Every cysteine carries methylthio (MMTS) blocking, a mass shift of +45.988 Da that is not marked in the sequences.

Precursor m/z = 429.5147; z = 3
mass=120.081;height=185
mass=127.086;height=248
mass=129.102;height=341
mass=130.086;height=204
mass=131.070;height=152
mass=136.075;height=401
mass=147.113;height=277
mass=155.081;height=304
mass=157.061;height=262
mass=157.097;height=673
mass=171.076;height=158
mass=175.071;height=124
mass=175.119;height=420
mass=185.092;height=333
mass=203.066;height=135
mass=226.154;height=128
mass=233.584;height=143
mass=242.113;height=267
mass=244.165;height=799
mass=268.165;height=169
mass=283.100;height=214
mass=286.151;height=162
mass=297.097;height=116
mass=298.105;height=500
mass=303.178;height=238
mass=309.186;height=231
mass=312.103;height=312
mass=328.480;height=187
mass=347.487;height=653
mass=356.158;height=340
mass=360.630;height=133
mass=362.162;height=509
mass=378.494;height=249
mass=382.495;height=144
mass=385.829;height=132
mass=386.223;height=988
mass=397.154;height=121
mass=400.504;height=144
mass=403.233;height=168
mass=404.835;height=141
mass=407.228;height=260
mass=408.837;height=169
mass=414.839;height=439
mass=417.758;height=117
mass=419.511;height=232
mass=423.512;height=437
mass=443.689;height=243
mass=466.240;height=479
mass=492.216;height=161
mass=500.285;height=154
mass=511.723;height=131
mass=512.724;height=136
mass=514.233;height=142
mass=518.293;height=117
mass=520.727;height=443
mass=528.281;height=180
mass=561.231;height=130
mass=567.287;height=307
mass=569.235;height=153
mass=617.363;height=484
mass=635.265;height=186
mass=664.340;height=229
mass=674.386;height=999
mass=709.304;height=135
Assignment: SDGPVEPTYQR, carrying a calcium ion in place of two protons (+37.947 Da) at an undetermined site, probability 0.75 or anything else, probability 0.25
Measured neutral mass: 1285.522 Da
Identified fragments:
362.162	y9³⁺
466.240	y3
423.512	precursor-H2O³⁺
175.119	y1
136.075	Y immonium
567.287	y4
303.178	y2
664.340	y5
286.151	y2-NH3
400.504	y10³⁺
514.233	y8²⁺
203.066	b2
175.071	a2

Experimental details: Sample source (organism): Marchantia polymorpha. The proteins had been digested by trypsin. How were the spectra acquired? On Orbitrap Exploris 480, using HCD.